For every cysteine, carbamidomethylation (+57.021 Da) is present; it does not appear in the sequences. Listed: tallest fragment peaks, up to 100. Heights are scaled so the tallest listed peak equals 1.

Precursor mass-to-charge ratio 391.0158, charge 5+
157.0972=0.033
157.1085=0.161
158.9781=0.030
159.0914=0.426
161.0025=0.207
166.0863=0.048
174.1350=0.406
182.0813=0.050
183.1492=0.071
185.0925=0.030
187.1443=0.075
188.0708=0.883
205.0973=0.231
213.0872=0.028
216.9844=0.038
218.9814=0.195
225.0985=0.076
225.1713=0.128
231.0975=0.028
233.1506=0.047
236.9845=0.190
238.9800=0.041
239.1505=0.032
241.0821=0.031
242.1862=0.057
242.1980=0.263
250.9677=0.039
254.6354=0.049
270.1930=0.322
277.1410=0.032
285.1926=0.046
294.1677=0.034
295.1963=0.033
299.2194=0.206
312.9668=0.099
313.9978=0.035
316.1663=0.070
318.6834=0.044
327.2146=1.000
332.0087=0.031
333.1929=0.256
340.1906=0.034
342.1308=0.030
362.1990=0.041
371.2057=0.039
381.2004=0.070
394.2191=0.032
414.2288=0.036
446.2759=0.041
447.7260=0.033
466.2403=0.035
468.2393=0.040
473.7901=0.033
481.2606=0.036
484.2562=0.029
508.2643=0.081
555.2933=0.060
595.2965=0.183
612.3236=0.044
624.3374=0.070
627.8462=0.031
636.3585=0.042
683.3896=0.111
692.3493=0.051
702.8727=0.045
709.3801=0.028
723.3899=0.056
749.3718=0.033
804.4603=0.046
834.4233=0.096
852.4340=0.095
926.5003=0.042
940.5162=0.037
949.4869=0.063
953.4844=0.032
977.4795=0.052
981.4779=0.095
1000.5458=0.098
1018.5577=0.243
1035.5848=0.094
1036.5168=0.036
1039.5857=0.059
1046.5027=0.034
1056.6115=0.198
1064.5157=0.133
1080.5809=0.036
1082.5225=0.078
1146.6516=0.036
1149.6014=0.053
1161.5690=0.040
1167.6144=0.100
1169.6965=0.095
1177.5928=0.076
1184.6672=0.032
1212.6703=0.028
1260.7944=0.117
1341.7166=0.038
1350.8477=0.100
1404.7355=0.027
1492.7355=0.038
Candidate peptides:
1. RIGPSHRVDKEETIKW (confidence 99%)
Modifications: none
Precursor error: -0.5 ppm
Matched intensity: 37%
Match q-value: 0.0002
Source protein: Large ribosomal subunit protein uL5A (rpl-11.1, Q94300)
Organism: Caenorhabditis elegans
Measured neutral mass: 1950.043 Da
Peptide ends: one end was not made by the enzyme
Assigned peaks: 205.0973 [y1], 333.1929 [y2], 446.2759 [y3], 270.1930 [b2], 327.2146 [b3], 804.4603 [b7], 1018.5577 [b9], 340.1906 [b9^3], 1146.6516 [b10], 1404.7355 [b12], 702.8727 [b12^2], 316.1663 [y2-NH3], 394.2191 [b7-NH3^2], 1000.5458 [b9-H2O], 242.1980 [a2], 299.2194 [a3], 371.2057 [internal-RVD], 381.2004 [internal-SHR], 508.2643 [internal-HRVD], 692.3493 [internal-PSHRVD], 159.0914 [imm W]

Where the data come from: Species: Caenorhabditis elegans. Conditions of this sample: strain: syp-4::ha(ie29); gfp::cosa-1(meIs8); genotype: HA-tagged SYP-4, GFP-tagged COSA-1; material: meiotic nuclei from germline; time: young adult (48 hours after L1); medium: peptone-enriched nematode growth medium with E. coli OP50; treatment: bait: anti-HA antibody (SYP-4::HA); extract: anti-HA immunoprecipitation, in-gel digestion. Protein cleavage by chymotrypsin.